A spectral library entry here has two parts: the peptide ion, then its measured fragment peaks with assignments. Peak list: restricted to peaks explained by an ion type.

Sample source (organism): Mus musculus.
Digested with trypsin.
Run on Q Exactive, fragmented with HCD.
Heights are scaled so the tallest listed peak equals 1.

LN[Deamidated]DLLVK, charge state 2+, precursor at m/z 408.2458
72.081|0.09 [Imm-V]
84.081|0.06 [Imm-K-NH3]
86.097|1.00 [Imm-L/I]
129.102|0.06 [y1-H2O]
130.086|0.04 [y1-NH3]
147.112|0.08 [y1]
199.179|0.01 [LL-CO internal]
201.123|0.01 [a2]
227.175|0.02 [LL internal]
229.118|0.03 [b2]
231.060|0.02 [N[Deamidated]D internal]
246.180|0.08 [y2]
316.150|0.03 [a3]
342.201|0.02 [DLL internal]
344.144|0.17 [b3]
359.263|0.03 [y3]
429.233|0.03 [a4]
457.228|0.10 [b4]
472.349|0.04 [y4]
587.375|0.02 [y5]
702.401|0.12 [y6]
Chance of being right: 99%